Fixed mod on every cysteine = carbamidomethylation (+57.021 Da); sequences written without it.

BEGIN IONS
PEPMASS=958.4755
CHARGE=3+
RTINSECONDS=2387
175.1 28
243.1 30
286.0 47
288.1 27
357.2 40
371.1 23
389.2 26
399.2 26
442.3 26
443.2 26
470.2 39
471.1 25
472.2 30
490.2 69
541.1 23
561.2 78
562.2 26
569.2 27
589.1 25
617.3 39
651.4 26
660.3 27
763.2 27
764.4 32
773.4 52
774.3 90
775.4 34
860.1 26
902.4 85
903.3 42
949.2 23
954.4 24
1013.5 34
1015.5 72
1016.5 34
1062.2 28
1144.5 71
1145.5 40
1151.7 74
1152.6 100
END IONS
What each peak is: y(1) at 175.1, y(2) at 288.1, y(3)-H2O at 371.1, y(3) at 389.2, y(4)-H2O at 472.2, y(4) at 490.2, y(5) at 561.2, y(5) isotope at 562.2, y(6) at 660.3, b(7) at 763.2, y(14)++ at 764.4, b(14)++ at 773.4, y(7) at 774.3, y(7) isotope at 775.4, y(8) at 902.4, y(8) isotope at 903.3, b(8) at 949.2, y(18)-NH3++ or y(18)-H2O++ at 954.4, y(9) at 1015.5, y(9) isotope at 1016.5, b(9) at 1062.2, y(10) at 1144.5, y(10) isotope at 1145.5
Sequence: TACEDGEWLNGLQAALELQNVATTLR - 0.99
Calculated mass: 2872.4025 Da
Error: +0.7 ppm
Matched intensity: 61%
Cleavages seen: 15 of 25
Source protein: ATP-dependent DNA helicase II subunit 2 (ku80, L0CRJ6)
Protein positions: 92-117
Taxon: Drosophila melanogaster
Precursor neutral mass: 2872.405 Da
Residues the ladder does not order: T1-E7, N10-L12, Q13-A14, A15-L16

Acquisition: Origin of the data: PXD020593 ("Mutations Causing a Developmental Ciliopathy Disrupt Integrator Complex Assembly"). Species in the dataset: Drosophila melanogaster and Homo sapiens. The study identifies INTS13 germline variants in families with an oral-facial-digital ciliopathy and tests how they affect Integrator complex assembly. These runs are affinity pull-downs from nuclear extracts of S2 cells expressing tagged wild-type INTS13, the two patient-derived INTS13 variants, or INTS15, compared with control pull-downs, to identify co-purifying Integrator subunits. The sample: strain: S2. Protease used: trypsin. The mass spectrometer was Orbitrap Fusion. MS2 resolution: low (0.5 m/z tolerance).